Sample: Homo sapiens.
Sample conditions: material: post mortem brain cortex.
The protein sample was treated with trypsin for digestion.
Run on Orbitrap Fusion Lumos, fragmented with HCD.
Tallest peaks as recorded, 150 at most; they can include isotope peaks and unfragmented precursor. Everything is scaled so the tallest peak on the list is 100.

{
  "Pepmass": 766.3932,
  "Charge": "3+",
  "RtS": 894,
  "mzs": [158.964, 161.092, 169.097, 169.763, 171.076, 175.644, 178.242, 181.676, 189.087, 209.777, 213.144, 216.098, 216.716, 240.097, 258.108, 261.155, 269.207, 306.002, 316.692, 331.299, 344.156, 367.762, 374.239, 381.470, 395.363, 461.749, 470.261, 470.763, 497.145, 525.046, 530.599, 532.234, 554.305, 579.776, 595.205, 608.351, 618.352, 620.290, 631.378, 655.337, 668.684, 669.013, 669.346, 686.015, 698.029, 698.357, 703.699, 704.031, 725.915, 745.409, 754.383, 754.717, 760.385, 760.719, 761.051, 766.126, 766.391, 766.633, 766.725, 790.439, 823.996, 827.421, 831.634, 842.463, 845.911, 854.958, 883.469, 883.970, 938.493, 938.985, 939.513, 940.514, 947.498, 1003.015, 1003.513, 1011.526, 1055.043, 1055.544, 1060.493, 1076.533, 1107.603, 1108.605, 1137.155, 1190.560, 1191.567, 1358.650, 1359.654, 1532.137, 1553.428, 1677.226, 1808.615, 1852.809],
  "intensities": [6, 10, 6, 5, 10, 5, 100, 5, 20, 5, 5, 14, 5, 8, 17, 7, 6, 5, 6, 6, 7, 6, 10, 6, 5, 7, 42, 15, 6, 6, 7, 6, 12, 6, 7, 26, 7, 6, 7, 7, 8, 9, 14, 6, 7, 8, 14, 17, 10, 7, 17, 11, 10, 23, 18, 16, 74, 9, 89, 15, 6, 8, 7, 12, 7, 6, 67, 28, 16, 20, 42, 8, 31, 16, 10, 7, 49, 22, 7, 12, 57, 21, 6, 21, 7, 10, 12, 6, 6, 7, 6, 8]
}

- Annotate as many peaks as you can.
  y2 (261.155), y3 (374.239), y5 (608.351), y6 (745.409), y7 (842.463), y8 (939.513), y8^2+ (470.261), y10 (1107.603), y10^2+ (554.305), y11^2+ (618.352), y13^2+ (725.915), y14^2+ (790.439), y15^2+ (854.958), y16^2+ (883.469), y17^2+ (947.498), y18^2+ (1011.526), y19^2+ (1055.043), y19^3+ (703.699), b2 (189.087), b5 (532.234), b11 (1190.560), b13 (1358.650), y8-NH3^2+ (461.749), y17-H2O^2+ (938.493), y17-NH3^2+ (938.985), y18-NH3^2+ (1003.015), b2-H2O (171.076), b3-H2O (258.108), a2 (161.092), prec-H2O^3+ (760.385), prec-NH3^3+ (760.719), prec^3+ (766.391), int. PA (169.097), int. SQ (216.098), int. SQQ (344.156), y8^2+ iso1 (470.763), y19^3+ iso1 (704.031), prec-NH3^3+ iso1 (761.051), prec^3+ iso1 (766.725), y16^2+ iso1 (883.970), y8 iso1 (940.514), y18-NH3^2+ iso1 (1003.513), y19^2+ iso1 (1055.544), y10 iso1 (1108.605), b11 iso1 (1191.567), b13 iso1 (1359.654)

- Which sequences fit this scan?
  STSQQGEESKKPAPPHPHLNK [very high, 99%]